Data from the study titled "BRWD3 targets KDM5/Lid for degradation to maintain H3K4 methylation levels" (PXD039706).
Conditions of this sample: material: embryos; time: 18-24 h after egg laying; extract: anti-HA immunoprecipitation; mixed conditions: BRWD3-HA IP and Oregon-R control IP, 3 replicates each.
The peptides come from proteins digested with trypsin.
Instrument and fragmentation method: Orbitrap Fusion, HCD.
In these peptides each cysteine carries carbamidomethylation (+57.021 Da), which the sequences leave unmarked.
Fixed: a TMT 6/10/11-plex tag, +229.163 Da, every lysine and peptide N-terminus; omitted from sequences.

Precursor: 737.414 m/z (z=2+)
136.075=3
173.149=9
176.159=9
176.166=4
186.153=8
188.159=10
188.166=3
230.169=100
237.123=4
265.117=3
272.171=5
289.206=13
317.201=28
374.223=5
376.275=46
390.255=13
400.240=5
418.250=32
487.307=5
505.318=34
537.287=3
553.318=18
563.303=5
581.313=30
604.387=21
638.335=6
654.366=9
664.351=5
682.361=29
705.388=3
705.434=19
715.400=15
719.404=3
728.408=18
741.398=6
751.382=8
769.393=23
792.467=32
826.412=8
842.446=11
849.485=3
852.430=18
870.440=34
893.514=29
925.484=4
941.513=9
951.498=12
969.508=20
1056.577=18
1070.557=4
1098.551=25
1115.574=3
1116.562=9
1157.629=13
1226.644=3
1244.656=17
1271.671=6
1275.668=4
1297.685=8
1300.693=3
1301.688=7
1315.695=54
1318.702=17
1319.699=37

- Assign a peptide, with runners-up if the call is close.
  STYTSTVEK (secure)

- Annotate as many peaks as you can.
  230.169 [whole tag] | 376.275 [y_1] | 505.318 [y_2] | 870.440 [b_6] | 418.250 [b_2] | 792.467 [y_5] | 581.313 [b_3] | 682.361 [b_4] | 893.514 [y_6] | 317.201 [b_1] | 1098.551 [b_8] | 769.393 [b_5] | 604.387 [y_3] | 969.508 [b_7] | 705.434 [y_4] | 1056.577 [y_7] | 553.318 [a_3] | 852.430 [b_6-H2O] | 728.408 [precursor-H2O++] | 390.255 [a_2] | 1157.629 [y_8] | 289.206 [a_1] | 951.498 [b_7-H2O] | 842.446 [a_6] | 941.513 [a_7] | 654.366 [a_4] | 751.382 [b_5-H2O] | 741.398 [a_5] | 400.240 [b_2-H2O] | 664.351 [b_4-H2O] | 563.303 [b_3-H2O] | 487.307 [y_2-H2O] | 237.123 [internal TY-CO] | 1070.557 [a_8] | 136.075 [Y immonium] | 265.117 [internal TY]